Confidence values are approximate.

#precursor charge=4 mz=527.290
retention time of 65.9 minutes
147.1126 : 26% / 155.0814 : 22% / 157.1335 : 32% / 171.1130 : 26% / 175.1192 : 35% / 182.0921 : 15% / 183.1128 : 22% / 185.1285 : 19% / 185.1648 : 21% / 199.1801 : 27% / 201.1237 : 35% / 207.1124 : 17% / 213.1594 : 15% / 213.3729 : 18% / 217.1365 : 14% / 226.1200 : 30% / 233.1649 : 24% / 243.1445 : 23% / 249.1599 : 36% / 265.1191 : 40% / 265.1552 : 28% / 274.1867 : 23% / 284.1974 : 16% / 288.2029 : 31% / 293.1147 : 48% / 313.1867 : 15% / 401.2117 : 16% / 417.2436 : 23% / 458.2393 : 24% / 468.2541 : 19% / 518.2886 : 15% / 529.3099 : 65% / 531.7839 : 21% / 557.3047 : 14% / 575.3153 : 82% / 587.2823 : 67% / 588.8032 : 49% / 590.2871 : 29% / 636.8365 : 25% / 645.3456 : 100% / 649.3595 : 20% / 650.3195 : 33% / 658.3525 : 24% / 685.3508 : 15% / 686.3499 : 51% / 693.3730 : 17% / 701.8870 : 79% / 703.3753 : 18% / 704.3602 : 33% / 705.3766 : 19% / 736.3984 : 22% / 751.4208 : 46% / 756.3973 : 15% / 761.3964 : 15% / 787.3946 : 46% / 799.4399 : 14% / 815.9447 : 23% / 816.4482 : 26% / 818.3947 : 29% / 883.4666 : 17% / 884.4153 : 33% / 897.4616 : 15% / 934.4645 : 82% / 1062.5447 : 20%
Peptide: QALYEVILNKFEEPREK
Confidence: high, 90%
Runners-up: -
Modified residues: none
Monoisotopic mass: 2105.1157 Da
Protein match: Tryptophan--tRNA ligase (trpS, A0A223V427)
Neutral mass: 2105.131 Da
Peaks accounted for:
| m/z | ion |
|---|---|
| 147.1126 | y1 |
| 157.1335 | internal AL-CO |
| 182.0921 | b2-H2O |
| 185.1285 | internal AL |
| 185.1648 | internal VI-CO |
| 213.1594 | internal VI |
| 243.1445 | internal NK |
| 265.1191 | internal YE-CO |
| 265.1552 | y4++ |
| 293.1147 | internal YE |
| 313.1867 | b3 |
| 458.2393 | b4-H2O |
| 468.2541 | y11+++ |
| 529.3099 | y4 |
| 531.7839 | y8++ |
| 587.2823 | b5-H2O |
| 588.8032 | y9++ |
| 636.8365 | y10-NH3++ |
| 645.3456 | y10++ |
| 658.3525 | y5 |
| 686.3499 | b6-H2O |
| 693.3730 | y11-NH3++ |
| 701.8870 | y11++ |
| 704.3602 | b6 |
| 751.4208 | y12++ |
| 787.3946 | y6 |
| 799.4399 | b7-H2O |
| 815.9447 | y13++ |
| 816.4482 | y13++ isotope |
| 897.4616 | y14++ |
| 934.4645 | y7 |
| 1062.5447 | y8 |
Probable second peptide in the scan: LGIFGFQNEGTELR [z=3] - b2 171.1130, y1 175.1192, b3 284.1974, y2 288.2029, y3 417.2436, y4 518.2886, y5 575.3153, y7 818.3947

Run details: Sample source (organism): Maribacter sp. MAR_2009_72. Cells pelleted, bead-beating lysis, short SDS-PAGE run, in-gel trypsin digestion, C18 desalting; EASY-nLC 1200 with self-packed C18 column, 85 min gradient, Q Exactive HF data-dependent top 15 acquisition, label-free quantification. Sample conditions: strain: MAR_2009_72 (DSM 29384); material: cells; medium: HaHa_100V with 0.3 g/L casamino acids; treatment: galactose; dose: 2 g/L; time: harvest at OD600 0.25. The protease here was trypsin. Instrument = Q Exactive HF; fragmentation = HCD.